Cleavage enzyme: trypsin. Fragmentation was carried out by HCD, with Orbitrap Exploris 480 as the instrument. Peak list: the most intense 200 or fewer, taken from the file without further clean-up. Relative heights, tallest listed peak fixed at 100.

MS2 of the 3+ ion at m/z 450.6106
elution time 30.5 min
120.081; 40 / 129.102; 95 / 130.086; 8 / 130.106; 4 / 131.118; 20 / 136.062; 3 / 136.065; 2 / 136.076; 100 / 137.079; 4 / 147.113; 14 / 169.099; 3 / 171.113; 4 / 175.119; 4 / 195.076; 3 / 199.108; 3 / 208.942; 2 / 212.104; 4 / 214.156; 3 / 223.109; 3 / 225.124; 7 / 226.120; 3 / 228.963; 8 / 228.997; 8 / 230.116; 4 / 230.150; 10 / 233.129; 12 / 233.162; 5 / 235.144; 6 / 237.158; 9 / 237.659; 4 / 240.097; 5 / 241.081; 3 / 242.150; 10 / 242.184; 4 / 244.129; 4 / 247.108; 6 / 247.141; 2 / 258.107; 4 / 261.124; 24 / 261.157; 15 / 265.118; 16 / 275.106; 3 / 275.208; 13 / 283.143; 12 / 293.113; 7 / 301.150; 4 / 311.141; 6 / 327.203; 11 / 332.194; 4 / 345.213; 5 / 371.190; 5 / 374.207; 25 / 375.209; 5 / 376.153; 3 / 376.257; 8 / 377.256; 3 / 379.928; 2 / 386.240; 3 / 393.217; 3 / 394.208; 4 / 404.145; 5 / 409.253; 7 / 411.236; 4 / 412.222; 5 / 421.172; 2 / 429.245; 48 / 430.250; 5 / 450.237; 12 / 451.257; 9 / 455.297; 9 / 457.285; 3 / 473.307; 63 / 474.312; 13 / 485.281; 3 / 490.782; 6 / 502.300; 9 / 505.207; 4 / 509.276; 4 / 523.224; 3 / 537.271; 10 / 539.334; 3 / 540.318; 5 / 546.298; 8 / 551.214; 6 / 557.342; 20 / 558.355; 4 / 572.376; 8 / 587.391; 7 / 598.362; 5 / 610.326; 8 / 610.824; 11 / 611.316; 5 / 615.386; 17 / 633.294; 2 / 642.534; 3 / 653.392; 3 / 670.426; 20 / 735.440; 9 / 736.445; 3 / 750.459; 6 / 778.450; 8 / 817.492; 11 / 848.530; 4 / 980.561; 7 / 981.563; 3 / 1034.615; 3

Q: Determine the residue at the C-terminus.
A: Lysine, written K.

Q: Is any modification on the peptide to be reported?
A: No reportable modification.

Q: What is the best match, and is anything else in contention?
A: KIPYIYVPTKK 0.99

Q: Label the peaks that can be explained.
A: [(147.11, "y1"), (275.21, "y2"), (376.26, "y3"), (473.31, "y4"), (237.16, "y4(2+)"), (572.38, "y5"), (735.44, "y6"), (848.53, "y7"), (242.18, "b2"), (502.30, "b4"), (615.39, "b5"), (778.45, "b6"), (129.10, "y1-H2O"), (130.09, "y1-NH3"), (455.30, "y4-H2O"), (598.36, "b5-NH3"), (587.39, "a5"), (750.46, "a6"), (327.20, "int. PTK"), (374.21, "int. IPY"), (537.27, "int. PYIY"), (136.08, "immonium Y"), (130.11, "y1-H2O 13C"), (137.08, "immonium Y 13C"), (237.66, "y4(2+) 13C"), (375.21, "int. IPY 13C"), (474.31, "y4 13C"), (736.45, "y6 13C")]

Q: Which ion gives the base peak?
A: mz=136.076; ion=immonium Y; description=the immonium ion of tyrosine

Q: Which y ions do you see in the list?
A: y1, y2, y3, y4, y5, y6 and y7.